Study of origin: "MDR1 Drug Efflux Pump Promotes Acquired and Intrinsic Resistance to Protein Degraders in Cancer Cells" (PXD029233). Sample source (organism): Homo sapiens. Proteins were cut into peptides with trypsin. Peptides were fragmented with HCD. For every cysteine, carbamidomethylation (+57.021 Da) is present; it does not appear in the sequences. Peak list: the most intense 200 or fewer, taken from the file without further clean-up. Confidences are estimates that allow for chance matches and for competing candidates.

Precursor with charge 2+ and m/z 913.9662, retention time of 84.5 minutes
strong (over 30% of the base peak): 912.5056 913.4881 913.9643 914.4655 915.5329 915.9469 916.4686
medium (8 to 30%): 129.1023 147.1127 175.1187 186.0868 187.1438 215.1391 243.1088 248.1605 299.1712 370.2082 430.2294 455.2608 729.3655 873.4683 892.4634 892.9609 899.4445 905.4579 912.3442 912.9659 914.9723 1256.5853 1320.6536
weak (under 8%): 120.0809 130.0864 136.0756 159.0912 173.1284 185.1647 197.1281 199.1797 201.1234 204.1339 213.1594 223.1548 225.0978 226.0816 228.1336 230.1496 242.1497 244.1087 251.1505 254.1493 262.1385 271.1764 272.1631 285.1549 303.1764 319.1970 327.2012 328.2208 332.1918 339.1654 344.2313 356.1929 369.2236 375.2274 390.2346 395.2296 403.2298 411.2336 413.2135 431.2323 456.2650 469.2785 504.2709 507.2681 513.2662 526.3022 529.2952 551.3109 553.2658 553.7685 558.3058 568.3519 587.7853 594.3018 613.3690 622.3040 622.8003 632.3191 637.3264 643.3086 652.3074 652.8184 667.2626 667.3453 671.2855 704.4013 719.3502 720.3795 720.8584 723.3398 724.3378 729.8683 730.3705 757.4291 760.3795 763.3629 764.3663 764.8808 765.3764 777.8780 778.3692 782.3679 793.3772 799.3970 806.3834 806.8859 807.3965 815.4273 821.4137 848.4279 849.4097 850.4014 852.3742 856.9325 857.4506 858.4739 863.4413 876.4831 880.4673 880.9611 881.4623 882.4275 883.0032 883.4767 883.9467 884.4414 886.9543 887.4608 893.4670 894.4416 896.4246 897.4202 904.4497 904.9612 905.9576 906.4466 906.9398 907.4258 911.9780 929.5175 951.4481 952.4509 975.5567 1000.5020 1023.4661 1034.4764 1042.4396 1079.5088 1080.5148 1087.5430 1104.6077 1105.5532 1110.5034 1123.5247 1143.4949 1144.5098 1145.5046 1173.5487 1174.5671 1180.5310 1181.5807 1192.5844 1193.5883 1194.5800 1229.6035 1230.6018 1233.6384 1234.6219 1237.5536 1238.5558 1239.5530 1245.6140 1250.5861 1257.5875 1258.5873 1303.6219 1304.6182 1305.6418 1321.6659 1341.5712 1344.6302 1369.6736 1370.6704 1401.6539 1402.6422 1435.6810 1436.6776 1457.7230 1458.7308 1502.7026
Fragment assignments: y1 (147.11), y2 (248.16), y3 (319.20), y4 (390.23), y9 (876.48), y12 (1233.64), y13 (1320.65), y14 (1457.72), y14(2+) (729.37), y15(2+) (764.88), b2 (186.09), b3 (299.17), b4 (370.21), b5 (507.27), b6 (594.30), b7 (723.34), b9 (951.45), b14(2+) (719.35), y1-H2O (129.10), y1-NH3 (130.09), y2-H2O (230.15), y9-H2O (858.47), y9-NH3(2+) (430.23), y14-NH3(2+) (720.86), y17-NH3(2+) (848.43), b11-H2O(2+) (553.27), a3 (271.18), parent-H2O(2+) (904.96), parent-NH3(2+) (905.46), parent(2+) (913.96), int(VAA) (242.15), b11-H2O(2+) M+1 (553.77), y14(2+) M+1 (729.87), y14(2+) M+2 (730.37), y15(2+) M+1 (765.38), parent-NH3(2+) M+1 (905.96), parent(2+) M+1 (914.47), parent(2+) M+2 (914.97), b9 M+1 (952.45), y13 M+1 (1321.67), y14 M+1 (1458.73)
Call: (carb)-AALAHSEEVTASQVAATK (prob. 85%); none of these (prob. 15%)
Modified residues: carbamylation on the N-terminus | Precursor mass error: +0.5 ppm | Intensity explained: 28% | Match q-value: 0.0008 | Protein match: Plectin (PLEC, Q15149) | Order not fixed by the main ion series: A1-A2, E8-V9, T10-V14